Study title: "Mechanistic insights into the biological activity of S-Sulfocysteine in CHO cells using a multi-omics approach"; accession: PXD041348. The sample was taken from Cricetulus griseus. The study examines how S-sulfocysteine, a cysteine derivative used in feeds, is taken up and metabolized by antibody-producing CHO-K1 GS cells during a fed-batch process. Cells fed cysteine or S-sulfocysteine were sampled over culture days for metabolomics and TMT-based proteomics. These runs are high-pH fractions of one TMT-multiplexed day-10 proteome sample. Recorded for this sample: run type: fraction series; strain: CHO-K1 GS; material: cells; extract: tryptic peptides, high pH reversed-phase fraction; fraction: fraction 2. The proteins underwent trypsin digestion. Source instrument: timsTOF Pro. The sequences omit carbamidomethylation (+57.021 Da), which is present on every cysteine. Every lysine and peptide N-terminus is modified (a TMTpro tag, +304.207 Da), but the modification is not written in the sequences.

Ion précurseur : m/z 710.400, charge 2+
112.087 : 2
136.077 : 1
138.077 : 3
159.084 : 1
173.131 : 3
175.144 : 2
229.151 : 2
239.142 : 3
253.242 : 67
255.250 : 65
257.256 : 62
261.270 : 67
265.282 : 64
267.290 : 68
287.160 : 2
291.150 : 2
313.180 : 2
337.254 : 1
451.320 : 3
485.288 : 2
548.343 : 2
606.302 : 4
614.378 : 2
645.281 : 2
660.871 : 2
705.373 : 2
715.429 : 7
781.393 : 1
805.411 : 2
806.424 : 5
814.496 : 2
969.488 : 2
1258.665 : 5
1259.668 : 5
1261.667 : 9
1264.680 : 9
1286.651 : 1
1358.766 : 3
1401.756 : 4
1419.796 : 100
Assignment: GDEVTYK (low)
Neutral mass: 1418.785 Da
Matched peaks: 136.08 (Y immonium) | 451.32 (y1) | 606.30 (b3) | 614.38 (y2) | 705.37 (b4) | 715.43 (y3) | 806.42 (b5) | 814.50 (y4) | 969.49 (b6) | 1419.80 (prec)